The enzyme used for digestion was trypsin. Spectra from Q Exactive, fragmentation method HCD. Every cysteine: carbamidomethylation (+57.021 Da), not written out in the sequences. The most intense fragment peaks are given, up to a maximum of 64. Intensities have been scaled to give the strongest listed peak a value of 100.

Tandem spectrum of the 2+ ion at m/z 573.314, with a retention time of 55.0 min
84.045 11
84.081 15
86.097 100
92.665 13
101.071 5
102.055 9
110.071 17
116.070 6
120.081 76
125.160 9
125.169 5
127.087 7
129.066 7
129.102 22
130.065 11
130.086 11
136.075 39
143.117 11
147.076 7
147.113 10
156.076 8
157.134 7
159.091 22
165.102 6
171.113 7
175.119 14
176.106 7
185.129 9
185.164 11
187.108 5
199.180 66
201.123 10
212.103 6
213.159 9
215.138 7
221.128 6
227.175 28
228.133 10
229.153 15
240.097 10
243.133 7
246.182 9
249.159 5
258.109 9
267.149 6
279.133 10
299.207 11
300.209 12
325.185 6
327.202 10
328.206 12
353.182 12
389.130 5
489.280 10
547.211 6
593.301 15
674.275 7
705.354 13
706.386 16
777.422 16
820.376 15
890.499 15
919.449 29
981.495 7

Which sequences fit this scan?
LLVDSEGWVK
Confidence: firm

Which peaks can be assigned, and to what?
  147.113 y1
  246.182 y2
  489.280 y4
  705.354 y6
  353.182 y6++
  820.376 y7
  919.449 y8
  227.175 b2
  129.102 y1-H2O
  130.086 y1-NH3
  229.153 y2-NH3
  981.495 b9-H2O
  199.180 a2
  389.130 int DSEG
  84.045 E-H2O immonium
  84.081 K-NH3 immonium
  86.097 L/I immonium
  102.055 E immonium
  159.091 W immonium

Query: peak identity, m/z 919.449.
m/z 919.449 is due to y8, that is, the last 8 residues (VDSEGWVK), charge 1+.

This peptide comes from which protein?
Polymeric immunoglobulin receptor (PIGR, P01833), residues 397 to 406.